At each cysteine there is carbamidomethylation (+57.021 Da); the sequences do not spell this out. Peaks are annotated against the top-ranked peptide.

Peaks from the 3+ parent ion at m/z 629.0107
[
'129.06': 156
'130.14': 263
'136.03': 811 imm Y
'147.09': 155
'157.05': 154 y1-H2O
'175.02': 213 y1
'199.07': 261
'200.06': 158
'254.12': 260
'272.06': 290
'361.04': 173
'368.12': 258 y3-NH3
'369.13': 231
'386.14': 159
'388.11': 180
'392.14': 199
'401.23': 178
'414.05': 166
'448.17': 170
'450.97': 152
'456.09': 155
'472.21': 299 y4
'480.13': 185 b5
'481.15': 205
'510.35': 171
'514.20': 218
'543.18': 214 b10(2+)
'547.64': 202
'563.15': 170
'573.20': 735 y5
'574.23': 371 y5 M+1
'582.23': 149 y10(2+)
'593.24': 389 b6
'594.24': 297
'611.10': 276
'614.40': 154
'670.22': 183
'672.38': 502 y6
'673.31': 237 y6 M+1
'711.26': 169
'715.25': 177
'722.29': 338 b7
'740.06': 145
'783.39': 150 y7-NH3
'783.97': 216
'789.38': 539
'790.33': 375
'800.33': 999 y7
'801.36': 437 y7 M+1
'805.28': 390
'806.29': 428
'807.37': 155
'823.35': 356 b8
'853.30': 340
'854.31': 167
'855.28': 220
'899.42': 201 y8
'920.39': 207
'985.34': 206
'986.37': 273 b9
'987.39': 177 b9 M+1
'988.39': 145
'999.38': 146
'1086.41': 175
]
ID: HASLALETYVQVTSPIR (confidence 0.99)
Chemical formula: C84H137N23O26; Monoisotopic mass: 1884.0105 Da; Mass error: -0.1 ppm; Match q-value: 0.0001; Residues the ladder does not order: H1-A5, S14-I16

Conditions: The sample material stems from Trichodesmium erythraeum IMS101. The proteins were cleaved with trypsin. Analysis was carried out on Orbitrap Fusion. Fragment tolerance: 0.5 m/z.